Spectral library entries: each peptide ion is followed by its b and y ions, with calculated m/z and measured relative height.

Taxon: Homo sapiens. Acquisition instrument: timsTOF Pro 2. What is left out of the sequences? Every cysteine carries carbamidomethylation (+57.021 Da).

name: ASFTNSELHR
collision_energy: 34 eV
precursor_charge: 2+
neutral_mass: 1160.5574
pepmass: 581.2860
ProductMz | intensity | assignment
--- | --- | ---
312.178 | 29 | y2
407.193 | 24 | b4
425.262 | 43 | y3
521.235 | 27 | b5
554.305 | 39 | y4
608.267 | 54 | b6
641.337 | 34 | y5
737.310 | 35 | b7
755.379 | 100 | y6
856.427 | 79 | y7
987.453 | 30 | b9
1003.496 | 60 | y8
1090.528 | 25 | y9

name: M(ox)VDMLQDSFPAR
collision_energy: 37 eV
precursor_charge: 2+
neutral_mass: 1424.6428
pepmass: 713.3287
ProductMz | intensity | assignment
--- | --- | ---
247.111 | 56 | b2
343.209 | 39 | y3
362.138 | 100 | b3
490.277 | 36 | y4
493.179 | 77 | b4
577.309 | 68 | y5
606.263 | 46 | b5
692.336 | 49 | y6
734.321 | 40 | b6
820.395 | 95 | y7
849.348 | 66 | b7
933.479 | 73 | y8
1064.519 | 41 | y9
1179.546 | 58 | y10
1180.501 | 16 | b10
1278.615 | 47 | y11

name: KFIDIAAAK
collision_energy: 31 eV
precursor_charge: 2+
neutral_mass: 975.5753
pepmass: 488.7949
ProductMz | intensity | assignment
--- | --- | ---
289.187 | 67 | y3
360.224 | 92 | y4
389.255 | 96 | b3
473.308 | 89 | y5
504.282 | 92 | b4
588.335 | 27 | y6
688.403 | 69 | b6
701.419 | 95 | y7
759.440 | 81 | b7
848.488 | 100 | y8

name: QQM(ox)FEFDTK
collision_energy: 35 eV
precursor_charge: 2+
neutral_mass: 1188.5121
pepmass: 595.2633
ProductMz | intensity | assignment
--- | --- | ---
248.160 | 65 | y2
510.256 | 11 | y4
639.298 | 100 | y5
680.271 | 99 | b5
786.367 | 89 | y6
827.339 | 81 | b6
933.402 | 44 | y7
1061.461 | 22 | y8